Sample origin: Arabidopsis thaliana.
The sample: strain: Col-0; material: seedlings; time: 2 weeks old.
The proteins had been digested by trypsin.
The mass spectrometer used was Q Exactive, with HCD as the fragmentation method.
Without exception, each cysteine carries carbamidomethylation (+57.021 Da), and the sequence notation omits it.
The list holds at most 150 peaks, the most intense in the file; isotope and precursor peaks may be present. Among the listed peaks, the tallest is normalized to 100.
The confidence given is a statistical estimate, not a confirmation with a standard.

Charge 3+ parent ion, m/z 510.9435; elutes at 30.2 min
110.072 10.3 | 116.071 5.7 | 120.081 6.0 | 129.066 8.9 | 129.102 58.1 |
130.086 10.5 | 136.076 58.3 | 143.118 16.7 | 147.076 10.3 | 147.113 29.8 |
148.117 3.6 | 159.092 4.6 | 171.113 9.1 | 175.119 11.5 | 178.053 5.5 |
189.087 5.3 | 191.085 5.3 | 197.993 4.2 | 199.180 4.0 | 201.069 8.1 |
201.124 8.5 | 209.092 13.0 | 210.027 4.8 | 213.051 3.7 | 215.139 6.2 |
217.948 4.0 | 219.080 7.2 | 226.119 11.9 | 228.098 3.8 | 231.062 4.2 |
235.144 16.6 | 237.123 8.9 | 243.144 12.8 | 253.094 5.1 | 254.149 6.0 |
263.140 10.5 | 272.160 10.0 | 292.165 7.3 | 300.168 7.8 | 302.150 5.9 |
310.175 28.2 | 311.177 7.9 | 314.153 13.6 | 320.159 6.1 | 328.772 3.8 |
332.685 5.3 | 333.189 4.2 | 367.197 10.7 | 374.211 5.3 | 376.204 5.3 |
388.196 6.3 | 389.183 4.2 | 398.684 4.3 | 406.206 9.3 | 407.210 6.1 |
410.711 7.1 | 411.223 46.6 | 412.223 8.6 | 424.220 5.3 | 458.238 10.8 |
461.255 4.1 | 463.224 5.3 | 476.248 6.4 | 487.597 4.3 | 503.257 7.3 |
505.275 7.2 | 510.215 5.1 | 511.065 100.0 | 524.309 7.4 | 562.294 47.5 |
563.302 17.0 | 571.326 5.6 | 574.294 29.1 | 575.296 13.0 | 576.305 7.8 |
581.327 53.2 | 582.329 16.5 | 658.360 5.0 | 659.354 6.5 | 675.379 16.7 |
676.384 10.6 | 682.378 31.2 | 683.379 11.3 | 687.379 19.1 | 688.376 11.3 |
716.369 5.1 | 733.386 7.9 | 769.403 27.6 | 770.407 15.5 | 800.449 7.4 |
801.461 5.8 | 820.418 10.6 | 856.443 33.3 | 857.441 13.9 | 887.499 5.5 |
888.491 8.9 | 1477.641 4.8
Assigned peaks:
| m/z | ion |
|---|---|
| 129.10 | y1-H2O |
| 130.09 | y1-NH3 |
| 136.08 | Imm-Y |
| 143.12 | internal-GL-CO |
| 147.08 | y2-NH3++ |
| 147.11 | y1 |
| 148.12 | y1 isotope |
| 171.11 | internal-GL |
| 189.09 | internal-ST |
| 201.12 | internal-LS |
| 215.14 | internal-IT |
| 226.12 | b2-NH3 |
| 235.14 | internal-YV-CO |
| 243.14 | b2 |
| 254.15 | y4-NH3++ |
| 263.14 | internal-YV |
| 272.16 | internal-TGI |
| 292.17 | y2-H2O |
| 310.18 | y2 |
| 311.18 | y2 isotope |
| 320.16 | internal-YVG |
| 332.69 | y6-H2O++ |
| 333.19 | y6-H2O++ isotope |
| 376.20 | y7-H2O++ |
| 388.20 | b3-H2O |
| 389.18 | b3-NH3 |
| 406.21 | b3 |
| 411.22 | y3 |
| 412.22 | y3 isotope |
| 505.28 | b4 |
| 524.31 | y4 |
| 562.29 | b5 |
| 563.30 | b5 isotope |
| 581.33 | y5 |
| 582.33 | y5 isotope |
| 658.36 | b6-NH3 |
| 675.38 | b6 |
| 676.38 | b6 isotope |
| 682.38 | y6 |
| 683.38 | y6 isotope |
| 769.40 | y7 |
| 770.41 | y7 isotope |
| 856.44 | y8 |
| 857.44 | y8 isotope |
Potential peptides:
* NKYVGLSSTGITYK - 99%
Mods: none; Precursor mass error: -0.2 ppm; Intensity explained: 60%; Bond coverage: 12 of 13; Precursor neutral mass: 1529.809 Da; Residues whose order the peaks leave open: N1-K2
Further peaks fit a co-eluting peptide: MSLLAEAQR (2+, m/z 509.77): y1 175.12, b2 219.08, y3 374.21, y4 503.26, y5 574.29, y6 687.38